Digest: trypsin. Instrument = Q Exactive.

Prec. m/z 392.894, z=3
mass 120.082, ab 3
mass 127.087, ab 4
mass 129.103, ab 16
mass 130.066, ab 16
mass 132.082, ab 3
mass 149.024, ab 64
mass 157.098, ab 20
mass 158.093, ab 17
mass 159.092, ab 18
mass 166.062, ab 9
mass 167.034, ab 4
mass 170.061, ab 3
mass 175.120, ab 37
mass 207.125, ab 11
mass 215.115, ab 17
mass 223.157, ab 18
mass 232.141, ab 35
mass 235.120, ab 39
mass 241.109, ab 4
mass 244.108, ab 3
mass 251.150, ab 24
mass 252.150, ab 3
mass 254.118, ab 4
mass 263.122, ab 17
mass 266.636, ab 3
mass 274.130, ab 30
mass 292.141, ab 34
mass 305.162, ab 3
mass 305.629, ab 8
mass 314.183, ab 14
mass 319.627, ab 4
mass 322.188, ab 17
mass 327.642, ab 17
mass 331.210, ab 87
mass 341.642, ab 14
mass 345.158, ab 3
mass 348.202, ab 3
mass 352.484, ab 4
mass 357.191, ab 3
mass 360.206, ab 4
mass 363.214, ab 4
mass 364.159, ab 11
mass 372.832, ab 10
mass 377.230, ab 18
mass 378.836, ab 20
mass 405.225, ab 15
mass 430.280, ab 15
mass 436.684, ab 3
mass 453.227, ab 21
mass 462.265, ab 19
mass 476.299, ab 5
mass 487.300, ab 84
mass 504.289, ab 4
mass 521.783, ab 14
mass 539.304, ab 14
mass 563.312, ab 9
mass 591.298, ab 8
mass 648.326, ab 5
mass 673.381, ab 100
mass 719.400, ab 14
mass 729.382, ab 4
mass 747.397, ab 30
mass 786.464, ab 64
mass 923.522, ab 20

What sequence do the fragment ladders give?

Precursor neutral mass is 1175.660 Da (m/z 392.894, charge state 3+).

y ions in order from the C-terminus, measured from water plus a proton (19.018):
y1 175.120: +156.102 = R
y2 232.141: +57.021 = G
y3 331.210: +99.069 = V
y4 430.280: +99.070 = V
y5 487.300: +57.020 = G
y6 673.381: +186.081 = W
y7 786.464: +113.083 = L/I
y8 923.522: +137.058 = H
MH+ - last y ion: 253.15 = a gap consistent with P + R

b series, reading in from the N-terminus, initial value a proton (1.007):
b? 157.098: +156.091 = a gap consistent with R, or G + V
b? 504.289: +347.191 = a gap that this step does not resolve
b? 747.397: +243.108 = a gap consistent with D + K, or G + W

Between the cleavages of b 157.098 and y 923.522, by the precursor mass: 97.05 = P

These steps get as far as [156.091 Da]PHLWGVVGR, leaving the gaps open. Any L could be I.

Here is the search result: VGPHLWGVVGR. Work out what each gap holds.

156.091 = VG (calculated 156.090)
The peptide's calculated mass is 1175.656 Da.

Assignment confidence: 0.99
Fragment matches: y6 (673.381); y3 (331.210); y5 (487.300); y7 (786.464); int. PH (235.120); y1 (175.120); y2 (232.141); int. GPH (292.141); b7 (747.397); int. HL (251.150); y8 (923.522); b2 (157.098); y8++ (462.265); immonium W (159.092); int. HL-CO (223.157); y1-NH3 (158.093); y2-NH3 (215.115); a2 (129.103); int. GPHL (405.225); y4 (430.280); y10++ (539.304); a7 (719.400); y3-NH3 (314.183); int. PH-CO (207.125); a5 (476.299); b7-H2O (729.382); b5 (504.289); int. LWG (357.191); int. PHL (348.202); int. WG (244.108)